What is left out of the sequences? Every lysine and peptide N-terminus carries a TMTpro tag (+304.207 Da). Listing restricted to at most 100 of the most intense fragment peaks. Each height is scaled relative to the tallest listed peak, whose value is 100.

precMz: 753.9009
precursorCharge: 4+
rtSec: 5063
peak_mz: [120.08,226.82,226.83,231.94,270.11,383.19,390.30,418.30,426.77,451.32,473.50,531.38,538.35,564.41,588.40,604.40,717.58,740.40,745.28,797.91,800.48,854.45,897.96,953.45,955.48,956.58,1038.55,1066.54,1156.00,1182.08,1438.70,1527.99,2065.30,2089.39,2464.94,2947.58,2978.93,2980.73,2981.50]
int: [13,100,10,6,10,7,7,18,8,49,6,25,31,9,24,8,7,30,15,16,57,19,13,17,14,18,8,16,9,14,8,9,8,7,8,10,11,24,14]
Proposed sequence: LLGPDVGFDSIN(+0.98)DRPMAEELSK - 0.98
Modifications: deamidation on N12; Formula: C120[13C]14H216N28[15N]4O43S; Monoisotopic mass: 3011.5771 Da; Backbone bonds with an ion: 12 of 21; Measured neutral mass: 3011.574 Da; Residues whose order the peaks leave open: P4-D5, V6-G7, D13-L20
Fragment ions:
b5: 800.48
y1: 451.32
y2: 538.35
y10^2+: 740.40
b2: 531.38
b3: 588.40
y12^2+: 854.45
b1: 418.30
b7: 956.58
y11^2+: 797.91
y14^2+: 955.48
y13^2+: 897.96
Imm-F: 120.08
int(GPD): 270.11
int(LGPD): 383.19
a1: 390.30

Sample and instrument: Protein digestion was performed with trypsin. The experiment used Orbitrap Fusion Lumos as its mass spectrometer.